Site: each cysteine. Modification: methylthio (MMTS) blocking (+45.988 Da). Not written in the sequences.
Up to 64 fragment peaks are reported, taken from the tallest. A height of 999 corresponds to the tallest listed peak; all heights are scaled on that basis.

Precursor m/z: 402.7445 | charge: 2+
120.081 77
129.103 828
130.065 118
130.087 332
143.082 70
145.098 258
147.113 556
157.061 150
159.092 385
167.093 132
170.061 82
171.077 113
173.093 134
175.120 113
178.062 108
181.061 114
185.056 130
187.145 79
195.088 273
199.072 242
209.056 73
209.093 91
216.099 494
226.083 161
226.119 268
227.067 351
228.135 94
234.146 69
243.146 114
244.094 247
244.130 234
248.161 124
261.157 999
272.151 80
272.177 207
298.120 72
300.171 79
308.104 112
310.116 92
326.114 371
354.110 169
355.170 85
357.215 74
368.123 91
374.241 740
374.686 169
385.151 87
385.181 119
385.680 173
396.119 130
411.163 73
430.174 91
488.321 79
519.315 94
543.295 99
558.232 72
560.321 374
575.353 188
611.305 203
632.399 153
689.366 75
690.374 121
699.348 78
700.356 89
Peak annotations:
129.103  y(1)-H2O
130.087  y(1)-NH3
145.098  a(2)
147.113  y(1)
173.093  b(2)
234.146  y(2)
357.215  b(4)
519.315  y(5)
632.399  y(6)
First choice: TALATLSK
Confidence in the match: good, 90%
Not ruled out: none
PTMs: none | Formula: C35H65N9O12 | Monoisotopic mass: 803.4753 Da | Mass error: -1.0 ppm | Bond coverage: 5 of 7 | Measured neutral mass: 803.474 Da

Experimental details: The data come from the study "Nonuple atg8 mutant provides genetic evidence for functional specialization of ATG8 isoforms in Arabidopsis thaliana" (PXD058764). The sample is from Arabidopsis thaliana. Conditions of this sample: strain: Col-0; material: seedlings, 7-day-old; extract: streptavidin pull-down of biotinylated proteins, on-bead trypsin digest. Proteolysis: trypsin. How were the spectra acquired? On Orbitrap Exploris 480, using HCD.